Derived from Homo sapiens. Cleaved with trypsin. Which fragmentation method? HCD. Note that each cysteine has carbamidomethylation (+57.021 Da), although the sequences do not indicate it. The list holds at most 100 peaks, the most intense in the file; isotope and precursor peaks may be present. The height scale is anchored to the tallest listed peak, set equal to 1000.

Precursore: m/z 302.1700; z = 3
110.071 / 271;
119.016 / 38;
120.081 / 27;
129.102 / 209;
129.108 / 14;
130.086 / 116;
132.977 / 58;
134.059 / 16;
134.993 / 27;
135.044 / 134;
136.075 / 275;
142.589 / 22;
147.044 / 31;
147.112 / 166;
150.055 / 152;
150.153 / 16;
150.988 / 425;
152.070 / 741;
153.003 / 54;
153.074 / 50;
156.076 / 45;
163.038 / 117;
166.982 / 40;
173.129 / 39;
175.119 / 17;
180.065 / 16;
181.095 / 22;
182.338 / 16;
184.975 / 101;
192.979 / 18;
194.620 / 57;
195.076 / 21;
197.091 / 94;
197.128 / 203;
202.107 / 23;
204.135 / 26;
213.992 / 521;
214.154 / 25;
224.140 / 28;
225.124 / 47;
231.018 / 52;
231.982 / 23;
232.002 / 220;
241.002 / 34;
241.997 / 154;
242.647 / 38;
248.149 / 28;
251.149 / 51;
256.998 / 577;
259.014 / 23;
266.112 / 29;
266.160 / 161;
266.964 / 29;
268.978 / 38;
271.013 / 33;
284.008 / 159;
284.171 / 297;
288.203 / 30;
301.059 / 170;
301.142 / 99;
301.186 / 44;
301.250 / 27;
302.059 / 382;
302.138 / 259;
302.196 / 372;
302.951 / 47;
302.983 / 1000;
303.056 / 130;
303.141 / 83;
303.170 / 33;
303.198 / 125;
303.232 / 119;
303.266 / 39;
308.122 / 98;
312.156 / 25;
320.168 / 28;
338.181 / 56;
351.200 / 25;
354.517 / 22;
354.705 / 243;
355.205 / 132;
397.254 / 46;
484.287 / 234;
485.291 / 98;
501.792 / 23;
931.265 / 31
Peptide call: (+42.01)-HLQSLHK
Conf.: probable, 90%
Formula: C40H65N13O11 | Calculated monoisotopic mass: 903.4927 Da | Backbone bonds with an ion: 4 of 6 | Protein match: Microtubule-actin cross-linking factor 1, isoforms 1/2/3/4/5 (MACF1, Q9UPN3) | Location: 678-684
Annotated peaks: y1 = 147.112; y2 = 284.171; y2²⁺ = 142.589; y3 = 397.254; y4 = 484.287; y4²⁺ = 242.647; y1-H2O = 129.102; y1-NH3 = 130.086; y2-H2O = 266.160; y6-NH3²⁺ = 354.705; b3-H2O²⁺ = 202.107; int SLH-H2O = 320.168; int SLH = 338.181; imm(H) = 110.071; y6-NH3²⁺ 13C = 355.205; y4 13C = 485.291